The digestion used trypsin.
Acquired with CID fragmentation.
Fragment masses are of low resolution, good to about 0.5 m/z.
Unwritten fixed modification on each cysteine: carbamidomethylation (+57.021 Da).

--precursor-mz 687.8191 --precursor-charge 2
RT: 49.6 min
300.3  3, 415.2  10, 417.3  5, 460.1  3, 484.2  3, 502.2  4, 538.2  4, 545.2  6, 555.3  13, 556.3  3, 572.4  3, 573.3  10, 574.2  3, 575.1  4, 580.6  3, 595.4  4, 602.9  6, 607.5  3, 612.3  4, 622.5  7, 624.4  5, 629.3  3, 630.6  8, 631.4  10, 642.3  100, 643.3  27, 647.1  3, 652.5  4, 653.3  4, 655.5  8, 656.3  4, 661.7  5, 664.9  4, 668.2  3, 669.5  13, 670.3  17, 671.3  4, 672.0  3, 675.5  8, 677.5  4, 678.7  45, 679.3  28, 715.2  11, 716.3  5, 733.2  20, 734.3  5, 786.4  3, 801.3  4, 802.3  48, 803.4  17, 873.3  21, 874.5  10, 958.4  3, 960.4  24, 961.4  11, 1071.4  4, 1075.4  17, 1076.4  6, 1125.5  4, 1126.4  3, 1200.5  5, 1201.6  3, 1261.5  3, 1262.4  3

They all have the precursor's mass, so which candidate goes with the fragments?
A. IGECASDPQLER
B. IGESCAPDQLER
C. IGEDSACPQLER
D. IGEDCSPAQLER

Candidate C. b and y ions that find a matching peak: 14 for A, 13 for B, 19 for C and 14 for D.

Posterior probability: 99%
Peaks accounted for: 415.2 b4 | 417.3 y3 | 484.2 b5-H2O | 502.2 b5 | 538.2 y9^2 | 545.2 y4 | 555.3 b6-H2O | 556.3 b6-H2O M+1 | 573.3 b6 | 574.2 b6 M+1 | 602.9 y10^2 | 624.4 y5-H2O | 631.4 y11^2 | 642.3 y5 | 643.3 y5 M+1 | 678.7 precursor-H2O^2 | 715.2 b7-H2O | 716.3 b7-H2O M+1 | 733.2 b7 | 734.3 b7 M+1 | 802.3 y6 | 803.4 y6 M+1 | 873.3 y7 | 874.5 y7 M+1 | 958.4 b9 | 960.4 y8 | 961.4 y8 M+1 | 1071.4 b10 | 1075.4 y9 | 1076.4 y9 M+1 | 1200.5 b11 | 1201.6 b11 M+1 | 1261.5 y11